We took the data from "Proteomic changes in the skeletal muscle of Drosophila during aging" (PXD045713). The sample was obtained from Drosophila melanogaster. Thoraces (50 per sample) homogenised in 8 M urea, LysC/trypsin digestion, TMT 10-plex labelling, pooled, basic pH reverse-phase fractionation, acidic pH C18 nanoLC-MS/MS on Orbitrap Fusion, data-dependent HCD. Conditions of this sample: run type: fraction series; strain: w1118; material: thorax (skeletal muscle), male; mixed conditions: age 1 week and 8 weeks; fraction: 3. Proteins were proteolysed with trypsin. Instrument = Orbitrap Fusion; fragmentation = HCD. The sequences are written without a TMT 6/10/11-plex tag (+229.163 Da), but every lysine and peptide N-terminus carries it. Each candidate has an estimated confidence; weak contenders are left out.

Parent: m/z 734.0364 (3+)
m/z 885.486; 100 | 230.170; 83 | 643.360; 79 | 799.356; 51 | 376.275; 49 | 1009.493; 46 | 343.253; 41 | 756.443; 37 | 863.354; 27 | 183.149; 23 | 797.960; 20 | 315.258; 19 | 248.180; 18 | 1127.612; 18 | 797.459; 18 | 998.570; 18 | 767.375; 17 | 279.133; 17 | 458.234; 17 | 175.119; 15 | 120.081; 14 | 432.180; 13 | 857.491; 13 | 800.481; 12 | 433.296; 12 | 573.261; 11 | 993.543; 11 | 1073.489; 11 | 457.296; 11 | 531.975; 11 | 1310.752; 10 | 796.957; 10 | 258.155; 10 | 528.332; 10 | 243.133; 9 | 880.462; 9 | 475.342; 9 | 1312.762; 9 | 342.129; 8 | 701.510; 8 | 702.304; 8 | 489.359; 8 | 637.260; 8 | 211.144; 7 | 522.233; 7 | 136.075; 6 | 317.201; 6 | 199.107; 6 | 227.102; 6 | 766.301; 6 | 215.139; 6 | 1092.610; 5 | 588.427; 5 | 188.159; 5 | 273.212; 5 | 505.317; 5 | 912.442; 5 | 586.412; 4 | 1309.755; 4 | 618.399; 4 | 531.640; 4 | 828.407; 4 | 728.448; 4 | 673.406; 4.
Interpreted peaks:
b6 885.486
tag ion 230.170
b4 643.360
y7-CH4SO 799.356
y9-CH4SO 1009.493
b1 343.253
b5 756.443
y7 863.354
a1 315.258
b8 1127.612
b7 998.570
y4-CH4SO 458.234
y1 175.119
y7++ 432.180
a6 857.491
y5-CH4SO 573.261
y9 1073.489
b2 457.296
y2-CH4SO 258.155
b3 528.332
PED internal 342.129
y6-CH4SO 702.304
y5 637.260
y4 522.233
y6 766.301
y8-CH4SO 912.442
a5 728.448
What it could be:
1) LNADLELEPLPEDAEM(+15.99)R: 99%
Formula: C91[13C]4H155N22[15N]O34S | Intensity explained: 64% | Neutral mass: 2199.087 Da | Residues the ladder does not order: P9-L10, A14-M16
Apparently also in the isolation window: SFSTDLLVK, charge 2, m/z 734.44; its peaks: y1 376.275, y2 475.342, y3 588.427, y4 701.510, b5 767.375, b6 880.462, b7 993.543, b8 1092.610